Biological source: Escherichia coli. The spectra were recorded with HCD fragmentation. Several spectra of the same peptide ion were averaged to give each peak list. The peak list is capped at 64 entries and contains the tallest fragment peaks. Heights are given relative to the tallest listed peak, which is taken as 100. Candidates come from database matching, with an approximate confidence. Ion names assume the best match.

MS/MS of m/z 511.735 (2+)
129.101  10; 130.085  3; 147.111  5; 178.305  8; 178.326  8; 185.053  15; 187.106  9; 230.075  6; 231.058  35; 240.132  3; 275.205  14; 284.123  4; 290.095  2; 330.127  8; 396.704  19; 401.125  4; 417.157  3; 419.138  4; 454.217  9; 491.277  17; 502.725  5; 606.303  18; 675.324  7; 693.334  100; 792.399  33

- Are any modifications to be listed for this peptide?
  Yes. Present: deamidation on N1.

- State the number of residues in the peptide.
  9 residues long.

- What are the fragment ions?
  693.334 [y6+], 231.058 [b2+], 792.399 [y7+], 396.704 [y7++], 606.303 [y5+], 491.277 [y4+], 275.205 [y2+], 129.101 [y1-H2O+], 187.106 [int(VS)], 454.217 [y8++], 330.127 [b3+], 675.324 [y6-H2O+], 147.111 [y1+], 502.725 [p-H2O++], 419.138 [int(SDSE)], 417.157 [b4+], 130.085 [y1-NH3+], 290.095 [int(SDS)]

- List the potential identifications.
  N(deam)DVSDSEKK, 0.99

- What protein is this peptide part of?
  DNA protection during starvation protein (dps, P0ABT2), residues 19 to 27.

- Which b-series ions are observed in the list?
  b2, b3 and b4.